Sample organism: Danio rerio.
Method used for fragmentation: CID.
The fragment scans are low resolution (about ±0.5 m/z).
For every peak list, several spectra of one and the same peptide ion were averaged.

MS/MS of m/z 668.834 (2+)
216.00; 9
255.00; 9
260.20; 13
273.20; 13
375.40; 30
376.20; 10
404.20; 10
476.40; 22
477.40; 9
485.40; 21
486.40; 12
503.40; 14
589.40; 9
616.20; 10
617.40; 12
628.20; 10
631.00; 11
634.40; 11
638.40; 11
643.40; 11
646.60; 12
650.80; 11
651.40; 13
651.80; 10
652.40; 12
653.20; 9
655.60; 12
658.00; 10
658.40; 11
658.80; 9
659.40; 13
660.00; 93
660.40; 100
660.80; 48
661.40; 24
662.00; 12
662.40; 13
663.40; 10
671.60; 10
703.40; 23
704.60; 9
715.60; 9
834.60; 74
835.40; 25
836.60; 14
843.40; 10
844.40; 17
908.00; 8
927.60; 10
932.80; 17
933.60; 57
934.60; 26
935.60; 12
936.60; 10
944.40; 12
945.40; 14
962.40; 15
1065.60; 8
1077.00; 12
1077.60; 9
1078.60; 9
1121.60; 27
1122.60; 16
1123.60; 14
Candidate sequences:
1. NTGMVMNLTDLK, confident, 99%
Theoretical neutral mass: 1335.6527 Da
Intensity explained: 51%
Residues whose order the peaks leave open: N1-T2, L11-K12
Peak identities:
216.00	b2
260.20	y2
273.20	b3
375.40	y3
404.20	b4
476.40	y4
477.40	y4 iso1
485.40	b5-18
503.40	b5
589.40	y5
617.40	b6-17
634.40	b6
660.00	parent-18^2
703.40	y6
704.60	y6 iso1
834.60	y7
835.40	y7 iso1
843.40	b8-18
844.40	b8-17
933.60	y8
934.60	y8 iso1
945.40	b9-17
962.40	b9
1077.60	b10
1121.60	y10
1122.60	y10 iso1